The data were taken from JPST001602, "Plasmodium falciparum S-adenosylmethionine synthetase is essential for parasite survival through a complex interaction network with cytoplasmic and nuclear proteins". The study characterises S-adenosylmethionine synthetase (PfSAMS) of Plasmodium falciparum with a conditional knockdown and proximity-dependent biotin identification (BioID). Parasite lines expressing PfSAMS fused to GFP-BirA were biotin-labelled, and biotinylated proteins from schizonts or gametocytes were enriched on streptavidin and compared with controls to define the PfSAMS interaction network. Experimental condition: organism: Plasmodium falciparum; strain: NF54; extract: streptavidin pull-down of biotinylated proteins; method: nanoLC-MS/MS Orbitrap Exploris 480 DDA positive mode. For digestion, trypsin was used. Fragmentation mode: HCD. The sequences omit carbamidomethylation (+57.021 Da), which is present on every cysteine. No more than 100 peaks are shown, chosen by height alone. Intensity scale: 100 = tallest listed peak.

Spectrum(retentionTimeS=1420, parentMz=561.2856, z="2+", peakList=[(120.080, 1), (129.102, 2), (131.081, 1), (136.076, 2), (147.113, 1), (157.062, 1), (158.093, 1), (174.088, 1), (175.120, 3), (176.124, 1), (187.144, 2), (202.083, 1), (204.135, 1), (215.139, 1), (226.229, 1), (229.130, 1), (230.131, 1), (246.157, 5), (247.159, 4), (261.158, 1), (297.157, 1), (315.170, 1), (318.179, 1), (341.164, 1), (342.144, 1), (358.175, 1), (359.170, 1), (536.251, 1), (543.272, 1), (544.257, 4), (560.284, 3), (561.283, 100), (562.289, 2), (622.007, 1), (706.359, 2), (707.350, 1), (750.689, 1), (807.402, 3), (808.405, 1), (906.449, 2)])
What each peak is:
* 147.113 = y1 +K
* 204.135 = y2 +G
* 261.158 = y3 +G
* 318.179 = y4 +G
* 536.251 = y6 +SM
* 706.359 = y8 +GL
* 807.402 = y9 +T
* 202.083 = b2 +NS
* 315.170 = b3 +L
* 129.102 = y1-H2O
* 297.157 = b3-H2O
* 174.088 = a2
* 808.405 = y9 iso1
Proposed peptide: NSLTGLSMGGGK, very high
Modified residues: none; Cleavages seen: 8 of 11; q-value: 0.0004; Observed mass: 1120.557 Da